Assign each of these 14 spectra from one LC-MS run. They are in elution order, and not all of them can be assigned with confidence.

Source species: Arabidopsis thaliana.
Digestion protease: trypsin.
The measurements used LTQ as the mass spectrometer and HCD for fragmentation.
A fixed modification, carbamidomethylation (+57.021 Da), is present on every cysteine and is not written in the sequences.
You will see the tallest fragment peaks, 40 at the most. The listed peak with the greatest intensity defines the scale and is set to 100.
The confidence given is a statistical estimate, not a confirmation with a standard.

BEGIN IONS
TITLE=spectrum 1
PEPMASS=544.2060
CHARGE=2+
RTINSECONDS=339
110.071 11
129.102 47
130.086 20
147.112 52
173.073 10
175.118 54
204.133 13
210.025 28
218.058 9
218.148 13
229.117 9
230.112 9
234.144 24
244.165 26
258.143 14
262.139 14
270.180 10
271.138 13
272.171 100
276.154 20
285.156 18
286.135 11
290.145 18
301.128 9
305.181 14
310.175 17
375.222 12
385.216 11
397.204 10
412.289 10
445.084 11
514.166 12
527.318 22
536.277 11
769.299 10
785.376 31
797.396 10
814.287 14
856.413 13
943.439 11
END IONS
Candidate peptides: {"CGTSSSMDDK": "good"}
Calculated monoisotopic mass: 1086.3958 Da; Share of listed intensity explained: 20%; Observed mass: 1086.397 Da
Peaks accounted for: 129.102: y1-18; 130.086: y1-17; 147.112: y1; 218.058: b2; 262.139: y2; 769.299: y7

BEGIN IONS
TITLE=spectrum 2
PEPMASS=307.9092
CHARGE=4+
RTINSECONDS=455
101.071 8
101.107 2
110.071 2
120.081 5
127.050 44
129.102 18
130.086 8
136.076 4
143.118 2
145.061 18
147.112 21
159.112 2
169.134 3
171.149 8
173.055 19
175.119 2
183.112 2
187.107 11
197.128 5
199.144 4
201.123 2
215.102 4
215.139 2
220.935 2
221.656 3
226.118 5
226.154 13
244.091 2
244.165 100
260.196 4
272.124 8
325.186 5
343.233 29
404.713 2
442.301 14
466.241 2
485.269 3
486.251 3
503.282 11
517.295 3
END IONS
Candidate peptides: {"SVAYNEHRPR": "good"}
Calculated monoisotopic mass: 1227.6109 Da; Share of listed intensity explained: 6%; Observed mass: 1227.608 Da
Peaks accounted for: 110.071: Imm-H; 136.076: Imm-Y; 159.112: a2; 175.119: y1; 187.107: b2; 404.713: y6^2; 486.251: y7^2

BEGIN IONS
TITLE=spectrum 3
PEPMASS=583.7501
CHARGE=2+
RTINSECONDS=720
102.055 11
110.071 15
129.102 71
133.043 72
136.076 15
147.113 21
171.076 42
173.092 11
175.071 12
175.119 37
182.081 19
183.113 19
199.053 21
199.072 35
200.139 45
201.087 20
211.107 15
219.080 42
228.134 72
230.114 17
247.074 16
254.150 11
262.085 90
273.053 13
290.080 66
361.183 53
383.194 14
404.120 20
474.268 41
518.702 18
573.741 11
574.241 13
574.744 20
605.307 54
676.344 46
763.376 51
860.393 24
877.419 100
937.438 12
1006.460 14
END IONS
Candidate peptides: {"CENSAMLGER": "firm"}
Calculated monoisotopic mass: 1165.4856 Da; Share of listed intensity explained: 54%; Observed mass: 1165.486 Da
Peaks accounted for: 102.055: Imm-E; 133.043: a1; 175.119: y1; 262.085: a2; 290.080: b2; 361.183: y3; 404.120: b3; 474.268: y4; 574.744: precursor-18^2; 605.307: y5; 676.344: y6; 763.376: y7; 860.393: y8-17; 877.419: y8; 1006.460: y9

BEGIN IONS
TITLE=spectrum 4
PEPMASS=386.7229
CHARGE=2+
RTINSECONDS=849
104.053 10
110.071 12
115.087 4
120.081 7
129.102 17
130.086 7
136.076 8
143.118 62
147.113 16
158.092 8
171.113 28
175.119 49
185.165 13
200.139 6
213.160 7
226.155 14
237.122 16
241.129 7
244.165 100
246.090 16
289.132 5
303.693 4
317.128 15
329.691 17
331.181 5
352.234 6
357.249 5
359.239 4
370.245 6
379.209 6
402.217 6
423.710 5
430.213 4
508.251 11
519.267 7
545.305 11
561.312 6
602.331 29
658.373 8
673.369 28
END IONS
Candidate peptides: {"VAGGMIPK": "firm"}
Calculated monoisotopic mass: 771.4313 Da; Share of listed intensity explained: 61%; Observed mass: 771.431 Da
Peaks accounted for: 104.053: Imm-M; 129.102: y1-18; 130.086: y1-17; 143.118: a2; 147.113: y1; 171.113: b2; 200.139: a3; 226.155: y2-18; 244.165: y2; 246.090: int(GGM); 317.128: int(AGGM); 357.249: y3; 545.305: y5; 602.331: y6; 673.369: y7

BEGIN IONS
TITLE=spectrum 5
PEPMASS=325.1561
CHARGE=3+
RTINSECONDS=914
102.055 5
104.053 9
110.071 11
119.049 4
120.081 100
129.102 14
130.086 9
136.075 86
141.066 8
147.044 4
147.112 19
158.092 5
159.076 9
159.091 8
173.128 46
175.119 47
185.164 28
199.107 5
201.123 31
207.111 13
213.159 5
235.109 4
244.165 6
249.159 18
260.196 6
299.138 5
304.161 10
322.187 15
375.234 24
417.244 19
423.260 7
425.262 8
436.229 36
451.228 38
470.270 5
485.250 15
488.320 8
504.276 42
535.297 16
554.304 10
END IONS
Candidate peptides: {"GEMWSVHK": "good"}
Calculated monoisotopic mass: 972.4487 Da; Share of listed intensity explained: 12%; Observed mass: 972.446 Da
Peaks accounted for: 102.055: Imm-E; 104.053: Imm-M; 110.071: Imm-H; 129.102: y1-18; 130.086: y1-17; 147.112: y1; 159.076: a2; 159.091: Imm-W; 470.270: y4

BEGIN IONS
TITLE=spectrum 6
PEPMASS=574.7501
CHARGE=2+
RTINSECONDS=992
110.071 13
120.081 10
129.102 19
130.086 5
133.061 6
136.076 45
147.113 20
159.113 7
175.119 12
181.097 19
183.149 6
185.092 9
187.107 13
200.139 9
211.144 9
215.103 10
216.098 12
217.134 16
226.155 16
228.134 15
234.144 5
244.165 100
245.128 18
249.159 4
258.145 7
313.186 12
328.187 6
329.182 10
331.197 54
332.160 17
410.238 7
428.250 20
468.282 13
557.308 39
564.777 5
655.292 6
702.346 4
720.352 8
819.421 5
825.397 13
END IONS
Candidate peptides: {"YCGISYEEK": "good"}
Calculated monoisotopic mass: 1147.4856 Da; Share of listed intensity explained: 19%; Observed mass: 1147.486 Da
Peaks accounted for: 129.102: y1-18; 130.086: y1-17; 136.076: Imm-Y; 147.113: y1; 258.145: y2-18; 655.292: y5; 825.397: y7

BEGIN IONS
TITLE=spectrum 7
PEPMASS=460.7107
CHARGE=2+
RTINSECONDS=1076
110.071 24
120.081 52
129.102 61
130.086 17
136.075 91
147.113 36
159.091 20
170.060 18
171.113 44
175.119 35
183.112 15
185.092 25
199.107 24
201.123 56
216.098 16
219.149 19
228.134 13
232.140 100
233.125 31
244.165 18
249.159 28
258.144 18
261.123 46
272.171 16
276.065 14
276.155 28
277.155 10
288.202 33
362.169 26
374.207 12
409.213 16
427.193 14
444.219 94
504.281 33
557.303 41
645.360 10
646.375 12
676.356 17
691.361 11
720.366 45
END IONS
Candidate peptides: {"PSNQM[Oxidation]AEK": "fair"}
Observed mass: 919.407 Da
Peaks accounted for: 129.102: y1-18; 130.086: y1-17; 147.113: y1; 185.092: b2; 258.144: y2-18; 276.155: y2; 427.193: b4

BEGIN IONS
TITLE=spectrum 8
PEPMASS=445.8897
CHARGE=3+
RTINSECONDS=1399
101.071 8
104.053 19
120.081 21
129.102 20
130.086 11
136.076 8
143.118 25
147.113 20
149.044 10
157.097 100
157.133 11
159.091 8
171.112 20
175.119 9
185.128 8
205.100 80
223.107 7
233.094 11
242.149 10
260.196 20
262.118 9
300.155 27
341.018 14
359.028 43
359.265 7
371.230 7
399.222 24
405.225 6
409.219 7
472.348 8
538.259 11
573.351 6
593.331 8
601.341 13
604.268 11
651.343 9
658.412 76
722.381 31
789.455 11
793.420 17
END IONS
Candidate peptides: {"TRFPVMPAECK": "good"}
Calculated monoisotopic mass: 1334.6475 Da; Share of listed intensity explained: 17%; Observed mass: 1334.647 Da
Peaks accounted for: 104.053: Imm-M; 120.081: Imm-F; 129.102: y1-18; 130.086: y1-17; 147.113: y1; 405.225: b3; 573.351: a5; 601.341: b5; 604.268: y5

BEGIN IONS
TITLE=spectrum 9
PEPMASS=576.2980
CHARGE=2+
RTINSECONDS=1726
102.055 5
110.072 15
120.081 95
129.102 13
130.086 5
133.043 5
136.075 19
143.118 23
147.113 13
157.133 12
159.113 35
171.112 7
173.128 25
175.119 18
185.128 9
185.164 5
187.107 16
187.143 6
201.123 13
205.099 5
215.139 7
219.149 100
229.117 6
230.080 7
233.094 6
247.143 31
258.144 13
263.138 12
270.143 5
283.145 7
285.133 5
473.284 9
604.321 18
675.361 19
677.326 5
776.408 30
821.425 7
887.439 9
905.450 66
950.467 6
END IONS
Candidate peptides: {"FVETAMNLAR": "firm"}
Calculated monoisotopic mass: 1150.5805 Da; Share of listed intensity explained: 62%; Observed mass: 1150.581 Da
Peaks accounted for: 102.055: Imm-E; 120.081: Imm-F; 157.133: int(LA-28); 175.119: y1; 185.128: int(LA); 201.123: int(VE-28); 219.149: a2; 229.117: int(VE); 247.143: b2; 473.284: y4; 604.321: y5; 675.361: y6; 776.408: y7; 887.439: y8-18; 905.450: y8

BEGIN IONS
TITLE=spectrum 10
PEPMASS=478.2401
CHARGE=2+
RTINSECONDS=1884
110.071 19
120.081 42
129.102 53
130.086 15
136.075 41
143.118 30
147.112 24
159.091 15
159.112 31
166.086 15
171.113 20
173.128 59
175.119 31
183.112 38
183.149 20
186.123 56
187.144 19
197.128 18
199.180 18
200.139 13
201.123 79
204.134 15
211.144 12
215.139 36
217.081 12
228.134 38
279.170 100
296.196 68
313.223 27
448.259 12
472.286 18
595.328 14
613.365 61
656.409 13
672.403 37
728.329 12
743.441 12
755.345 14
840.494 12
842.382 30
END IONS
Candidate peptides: {"LSCFGLMK": "firm"}
Calculated monoisotopic mass: 954.4667 Da; Share of listed intensity explained: 32%; Observed mass: 954.466 Da
Peaks accounted for: 120.081: Imm-F; 129.102: y1-18; 130.086: y1-17; 147.112: y1; 173.128: a2; 183.112: b2-18; 201.123: b2; 448.259: y4; 595.328: y5; 755.345: y6; 842.382: y7

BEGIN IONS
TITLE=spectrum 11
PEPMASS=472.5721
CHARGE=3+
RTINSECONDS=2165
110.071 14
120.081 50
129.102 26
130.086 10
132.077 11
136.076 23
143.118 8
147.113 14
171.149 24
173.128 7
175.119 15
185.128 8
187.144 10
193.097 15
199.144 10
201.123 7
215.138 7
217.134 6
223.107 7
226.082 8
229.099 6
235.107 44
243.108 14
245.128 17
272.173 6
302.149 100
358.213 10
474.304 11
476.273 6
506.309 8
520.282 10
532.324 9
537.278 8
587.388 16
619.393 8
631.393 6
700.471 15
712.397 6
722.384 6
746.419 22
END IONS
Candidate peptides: {"DFNPMVHVSIEK": "good"}
Calculated monoisotopic mass: 1414.6915 Da; Share of listed intensity explained: 30%; Observed mass: 1414.694 Da
Peaks accounted for: 110.071: Imm-H; 120.081: Imm-F; 129.102: y1-18; 130.086: y1-17; 147.113: y1; 235.107: a2; 476.273: y4; 520.282: y9^2; 712.397: y6

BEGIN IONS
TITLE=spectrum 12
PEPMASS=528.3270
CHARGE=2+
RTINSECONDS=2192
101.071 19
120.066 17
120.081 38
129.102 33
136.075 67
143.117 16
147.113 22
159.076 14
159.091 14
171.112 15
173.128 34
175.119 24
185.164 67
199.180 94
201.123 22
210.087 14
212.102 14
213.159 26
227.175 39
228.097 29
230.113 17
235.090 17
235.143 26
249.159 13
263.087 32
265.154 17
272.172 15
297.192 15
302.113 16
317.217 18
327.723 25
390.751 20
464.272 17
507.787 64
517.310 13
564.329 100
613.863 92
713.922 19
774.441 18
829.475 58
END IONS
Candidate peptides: {"LLADLNVAVK": "good"}
Calculated monoisotopic mass: 1054.6386 Da; Share of listed intensity explained: 21%; Observed mass: 1054.639 Da
Peaks accounted for: 129.102: y1-18; 147.113: y1; 199.180: a2; 227.175: b2; 317.217: y3; 829.475: y8

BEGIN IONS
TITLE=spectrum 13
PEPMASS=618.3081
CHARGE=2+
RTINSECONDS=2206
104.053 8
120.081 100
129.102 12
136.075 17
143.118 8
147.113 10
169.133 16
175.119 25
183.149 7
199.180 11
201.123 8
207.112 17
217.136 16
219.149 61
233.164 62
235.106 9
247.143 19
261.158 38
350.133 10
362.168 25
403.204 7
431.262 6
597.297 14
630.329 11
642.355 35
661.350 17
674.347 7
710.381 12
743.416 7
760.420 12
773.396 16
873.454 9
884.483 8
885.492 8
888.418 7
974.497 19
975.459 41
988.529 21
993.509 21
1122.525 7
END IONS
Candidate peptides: {"IFSDMPALADR": "firm"}
Calculated monoisotopic mass: 1234.6016 Da; Share of listed intensity explained: 49%; Observed mass: 1234.602 Da
Peaks accounted for: 104.053: Imm-M; 120.081: Imm-F; 175.119: y1; 207.112: int(FS-28); 233.164: a2; 235.106: int(FS); 261.158: b2; 350.133: int(FSD); 642.355: y6; 773.396: y7; 888.418: y8; 975.459: y9; 1122.525: y10

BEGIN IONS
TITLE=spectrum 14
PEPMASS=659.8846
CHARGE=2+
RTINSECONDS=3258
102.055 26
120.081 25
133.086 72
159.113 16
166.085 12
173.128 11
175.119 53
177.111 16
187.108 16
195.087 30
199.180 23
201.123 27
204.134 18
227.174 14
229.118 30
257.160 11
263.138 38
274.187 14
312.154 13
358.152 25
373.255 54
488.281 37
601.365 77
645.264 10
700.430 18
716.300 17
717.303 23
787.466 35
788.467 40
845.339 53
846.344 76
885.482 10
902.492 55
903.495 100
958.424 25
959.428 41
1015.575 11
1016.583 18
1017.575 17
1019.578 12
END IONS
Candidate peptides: {"LSVEEFAILIGK": "good"}
Calculated monoisotopic mass: 1317.7544 Da; Share of listed intensity explained: 11%; Observed mass: 1317.755 Da
Peaks accounted for: 102.055: Imm-E; 120.081: Imm-F; 173.128: a2; 187.108: y2-17; 201.123: b2; 204.134: y2; 1019.578: y9